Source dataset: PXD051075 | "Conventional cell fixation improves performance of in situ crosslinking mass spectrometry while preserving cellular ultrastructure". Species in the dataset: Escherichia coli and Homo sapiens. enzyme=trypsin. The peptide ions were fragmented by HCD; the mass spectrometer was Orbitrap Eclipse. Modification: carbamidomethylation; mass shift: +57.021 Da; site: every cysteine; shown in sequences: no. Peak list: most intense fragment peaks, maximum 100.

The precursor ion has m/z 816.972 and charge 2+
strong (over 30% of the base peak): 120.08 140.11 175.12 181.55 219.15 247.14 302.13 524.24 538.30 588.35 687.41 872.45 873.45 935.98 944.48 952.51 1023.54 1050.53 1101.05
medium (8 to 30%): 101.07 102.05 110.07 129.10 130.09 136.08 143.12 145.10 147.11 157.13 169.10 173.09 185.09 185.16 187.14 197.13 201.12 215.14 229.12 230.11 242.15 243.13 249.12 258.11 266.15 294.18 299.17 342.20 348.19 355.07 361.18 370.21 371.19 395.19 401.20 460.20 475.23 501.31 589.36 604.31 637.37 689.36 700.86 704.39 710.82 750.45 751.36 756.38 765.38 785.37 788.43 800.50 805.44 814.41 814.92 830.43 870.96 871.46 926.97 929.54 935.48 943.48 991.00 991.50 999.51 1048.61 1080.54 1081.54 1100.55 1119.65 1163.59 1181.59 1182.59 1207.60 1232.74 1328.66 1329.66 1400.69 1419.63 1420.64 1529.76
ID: TAEVLANK[+56.0262]IVPFFK - fairly confident
PTMs: propionylation on K8
Matched intensity: 23%
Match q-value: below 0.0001
Observed mass: 1631.929 Da
Order not shown by the fragments: T1-A2, N7-K8, P11-F12
Annotated peaks:
102.05 → imm. E
120.08 → imm. F
129.10 → y1-H2O+
130.09 → y1-NH3+
145.10 → a2+
147.11 → y1+
173.09 → b2+
294.18 → y2+
299.17 → int LAN
302.13 → b3+
342.20 → int EVL
370.21 → int ANK[+56.0262]
401.20 → b4+
538.30 → y4+
637.37 → y5+
750.45 → y6+
1048.61 → y8+
1119.65 → y9+
1232.74 → y10+